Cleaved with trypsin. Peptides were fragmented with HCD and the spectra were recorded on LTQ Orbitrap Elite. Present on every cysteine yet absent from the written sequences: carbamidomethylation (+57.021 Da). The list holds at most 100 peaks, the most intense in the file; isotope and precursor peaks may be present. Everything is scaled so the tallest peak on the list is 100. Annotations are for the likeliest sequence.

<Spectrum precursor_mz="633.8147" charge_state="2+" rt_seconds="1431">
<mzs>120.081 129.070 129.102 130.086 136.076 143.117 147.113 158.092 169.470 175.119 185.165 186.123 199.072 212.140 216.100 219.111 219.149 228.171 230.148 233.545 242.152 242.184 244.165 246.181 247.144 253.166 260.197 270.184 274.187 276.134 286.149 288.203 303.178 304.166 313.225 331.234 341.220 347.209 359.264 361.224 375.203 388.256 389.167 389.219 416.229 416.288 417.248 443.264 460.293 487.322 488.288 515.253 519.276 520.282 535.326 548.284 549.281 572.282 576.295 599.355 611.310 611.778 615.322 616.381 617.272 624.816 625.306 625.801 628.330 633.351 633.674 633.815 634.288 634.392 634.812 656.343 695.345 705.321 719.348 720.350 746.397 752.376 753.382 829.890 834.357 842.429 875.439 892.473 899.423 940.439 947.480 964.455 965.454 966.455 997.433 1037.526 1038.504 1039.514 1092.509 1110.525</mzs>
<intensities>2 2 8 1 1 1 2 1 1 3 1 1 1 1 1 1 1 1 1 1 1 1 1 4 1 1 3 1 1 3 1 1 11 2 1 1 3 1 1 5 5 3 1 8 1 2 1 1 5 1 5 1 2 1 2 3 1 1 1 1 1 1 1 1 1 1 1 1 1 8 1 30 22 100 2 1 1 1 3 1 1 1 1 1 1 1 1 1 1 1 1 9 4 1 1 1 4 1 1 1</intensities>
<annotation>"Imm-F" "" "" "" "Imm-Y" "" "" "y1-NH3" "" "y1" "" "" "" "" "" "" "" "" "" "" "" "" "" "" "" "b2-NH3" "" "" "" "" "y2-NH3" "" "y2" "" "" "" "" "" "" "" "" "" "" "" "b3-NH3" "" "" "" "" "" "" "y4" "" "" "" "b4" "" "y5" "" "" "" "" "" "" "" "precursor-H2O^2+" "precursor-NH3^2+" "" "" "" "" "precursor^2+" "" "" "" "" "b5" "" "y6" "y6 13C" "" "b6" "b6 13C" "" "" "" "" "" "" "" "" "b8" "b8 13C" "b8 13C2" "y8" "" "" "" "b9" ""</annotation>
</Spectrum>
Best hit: LRYDFGPDQR (prob. 99%)
Modified residues: none | Calculated monoisotopic mass: 1265.6153 Da | Mass error: -0.3 ppm | Cleavages seen: 6 of 9 | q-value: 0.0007 | Stretches of unproven order: L1-R2, Y3-D4, P7-D8